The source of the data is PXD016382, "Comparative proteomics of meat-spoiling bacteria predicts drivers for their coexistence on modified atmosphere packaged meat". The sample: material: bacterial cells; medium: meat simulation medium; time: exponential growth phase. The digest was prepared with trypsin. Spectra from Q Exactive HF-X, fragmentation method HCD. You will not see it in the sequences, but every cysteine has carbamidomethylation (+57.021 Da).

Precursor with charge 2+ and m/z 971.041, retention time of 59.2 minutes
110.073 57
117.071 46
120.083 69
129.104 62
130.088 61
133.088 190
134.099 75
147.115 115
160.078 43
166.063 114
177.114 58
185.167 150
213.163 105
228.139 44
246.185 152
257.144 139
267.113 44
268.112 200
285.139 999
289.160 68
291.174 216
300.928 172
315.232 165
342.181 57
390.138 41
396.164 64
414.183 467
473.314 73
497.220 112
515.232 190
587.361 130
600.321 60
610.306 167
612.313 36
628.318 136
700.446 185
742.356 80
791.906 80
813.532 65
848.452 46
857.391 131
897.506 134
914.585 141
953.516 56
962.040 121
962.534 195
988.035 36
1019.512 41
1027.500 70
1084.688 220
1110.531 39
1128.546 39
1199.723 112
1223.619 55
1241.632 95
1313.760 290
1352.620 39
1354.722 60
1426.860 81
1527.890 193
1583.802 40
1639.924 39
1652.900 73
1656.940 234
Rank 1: FHETINDGLTILNNIVK
Confidence: 0.65
Close rivals: FHETINDGLTILNNLVK - 0.30
The I/L forms fit the peaks equally well.
Measured neutral mass: 1940.067 Da
Marked peaks (top candidate): 110.073: Imm-H; 120.083: Imm-F; 129.104: y1-H2O; 130.088: y1-NH3; 147.115: y1; 185.167: internal-IV-CO; 213.163: internal-IV; 228.139: internal-IN; 246.185: y2; 257.144: a2; 267.113: internal-HE; 285.139: b2; 342.181: internal-LNN; 414.183: b3; 473.314: y4; 497.220: b4-H2O; 515.232: b4; 587.361: y5; 600.321: a5; 610.306: b5-H2O; 612.313: b11-H2O²⁺; 628.318: b5; 700.446: y6; 742.356: b6; 791.906: b14²⁺; 813.532: y7; 848.452: b15²⁺; 857.391: b7; 897.506: y16²⁺; 914.585: y8; 962.040: p-H2O²⁺; 962.534: p-NH3²⁺; 1027.500: b9; 1084.688: y10; 1110.531: b10-H2O; 1128.546: b10; 1199.723: y11; 1223.619: b11-H2O; 1241.632: b11; 1313.760: y12; 1354.722: b12; 1426.860: y13; 1527.890: y14; 1639.924: y15-NH3; 1656.940: y15